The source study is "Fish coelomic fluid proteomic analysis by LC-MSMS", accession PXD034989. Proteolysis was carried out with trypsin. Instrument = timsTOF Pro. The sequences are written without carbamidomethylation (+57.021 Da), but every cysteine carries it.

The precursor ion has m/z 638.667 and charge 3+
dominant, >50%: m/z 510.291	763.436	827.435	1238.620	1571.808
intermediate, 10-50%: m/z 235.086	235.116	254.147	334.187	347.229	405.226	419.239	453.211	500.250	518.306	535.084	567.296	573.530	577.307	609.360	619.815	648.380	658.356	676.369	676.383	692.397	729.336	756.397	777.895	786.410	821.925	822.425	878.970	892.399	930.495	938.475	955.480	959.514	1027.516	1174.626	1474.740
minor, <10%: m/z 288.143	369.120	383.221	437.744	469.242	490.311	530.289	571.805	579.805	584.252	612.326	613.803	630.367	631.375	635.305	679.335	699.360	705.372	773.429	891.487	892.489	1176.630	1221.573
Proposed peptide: GTLAPHVPWQAM[Oxidation]VYLSK
Chance of being right: 0.99
Calculated mass: 1912.9869 Da
Bonds covered: 12 of 16
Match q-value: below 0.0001
Annotated peaks:
b3-H2O	254.147
internal-PHV	334.187
y3	347.229
internal-APHV	405.226
internal-LAPH	419.239
y8-H2O^2+	469.242
y4	510.291
b6	577.307
b11^2+	579.805
y5	609.360
y10^2+	619.815
a7	648.380
b7	676.383
y6-CH4SO	692.397
internal-PWQAM[Oxidation]V	729.336
y6	756.397
y7-CH4SO	763.436
b8	773.429
y13-NH3^2+	777.895
y13^2+	786.410
y14^2+	821.925
y14^2+ isotope	822.425
y7	827.435
y8-CH4SO	891.487
y8-NH3	938.475
y8	955.480
b9	959.514
y10-CH4SO	1174.626
y10	1238.620
y12	1474.740
y13	1571.808